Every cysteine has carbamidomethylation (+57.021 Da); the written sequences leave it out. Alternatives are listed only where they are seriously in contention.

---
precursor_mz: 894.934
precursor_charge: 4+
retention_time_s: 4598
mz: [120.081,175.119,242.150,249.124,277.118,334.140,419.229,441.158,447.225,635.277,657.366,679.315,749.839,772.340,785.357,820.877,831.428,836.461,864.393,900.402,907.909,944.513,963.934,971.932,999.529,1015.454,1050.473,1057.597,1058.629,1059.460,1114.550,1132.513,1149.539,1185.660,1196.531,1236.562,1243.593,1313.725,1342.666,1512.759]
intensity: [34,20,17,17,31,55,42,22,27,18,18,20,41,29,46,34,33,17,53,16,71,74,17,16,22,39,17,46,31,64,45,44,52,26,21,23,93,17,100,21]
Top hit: KLEMSELLLQQFSSQSSAAGGNEQLQHAMEER (almost certain, 99%)
Modifications: none
Molecular formula: C149H242N44O54S2
Monoisotopic mass: 3575.6984 Da
Explained intensity: 50%
Bonds covered: 16 of 31
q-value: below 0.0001
Taxon: Mus musculus
Fragment matches: 120.081 (imm. F), 175.119 (y1), 242.150 (int LQ), 635.277 (y5), 657.366 (b11^2+), 749.839 (y13^2+), 772.340 (y6), 785.357 (y14^2+), 820.877 (y15^2+), 831.428 (b7), 864.393 (y16^2+), 900.402 (y7), 907.909 (y17^2+), 944.513 (b8), 971.932 (y18^2+), 1015.454 (y19^2+), 1057.597 (b9), 1132.513 (y21^2+), 1185.660 (b10), 1196.531 (y22^2+), 1313.725 (b11)
Likely co-fragmented peptide: FEGIVEDYNYGTLLR, 2+, precursor 894.94. Ions: 277.118 (b2), 334.140 (b3), 447.225 (b4), 836.461 (y7), 999.529 (y8), 1114.550 (y9), 1243.593 (y10), 1342.666 (y11)

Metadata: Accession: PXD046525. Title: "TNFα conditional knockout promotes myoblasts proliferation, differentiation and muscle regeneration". The sample under study is from Mus musculus. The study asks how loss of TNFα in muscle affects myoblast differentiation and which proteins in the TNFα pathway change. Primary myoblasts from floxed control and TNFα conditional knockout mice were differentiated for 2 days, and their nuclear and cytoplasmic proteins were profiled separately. The sample: material: primary myoblasts; genotype: floxed control (Tnf flox); time: 2 days differentiation; extract: cytoplasmic protein fraction. Protein digestion was performed with trypsin. Instrument and fragmentation method: Orbitrap Exploris 480, HCD.